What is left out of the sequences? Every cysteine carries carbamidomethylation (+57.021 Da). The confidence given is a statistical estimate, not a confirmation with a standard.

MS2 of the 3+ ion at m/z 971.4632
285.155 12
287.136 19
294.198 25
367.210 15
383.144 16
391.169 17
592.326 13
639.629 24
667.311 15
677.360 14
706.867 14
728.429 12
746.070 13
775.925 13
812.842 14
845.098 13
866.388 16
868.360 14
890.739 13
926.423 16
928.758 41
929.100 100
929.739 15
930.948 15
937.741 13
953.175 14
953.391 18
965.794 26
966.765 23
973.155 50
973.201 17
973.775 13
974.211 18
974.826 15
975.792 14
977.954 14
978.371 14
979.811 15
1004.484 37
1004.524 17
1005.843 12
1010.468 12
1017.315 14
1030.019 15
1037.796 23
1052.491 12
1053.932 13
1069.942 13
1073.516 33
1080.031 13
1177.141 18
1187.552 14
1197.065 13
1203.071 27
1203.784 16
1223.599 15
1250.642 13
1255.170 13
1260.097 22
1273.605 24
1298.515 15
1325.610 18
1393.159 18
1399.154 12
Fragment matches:
m/z 1052.491: y9
m/z 977.954: y17²⁺
m/z 928.758: y24³⁺
m/z 930.948: b16²⁺
m/z 1187.552: b21-H2O²⁺
m/z 367.210: a3
m/z 965.794: precursor-NH3³⁺
m/z 929.100: y24³⁺ isotope
Candidates, best first:
  KHEDFVTTMTANEDKIQGVCSFAQR, probability 60%
Measured neutral mass: 2911.368 Da

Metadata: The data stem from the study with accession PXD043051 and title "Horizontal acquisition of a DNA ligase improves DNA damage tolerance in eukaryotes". Derived from Adineta vaga. Proteolysis was carried out with trypsin. Acquisition instrument: timsTOF Pro.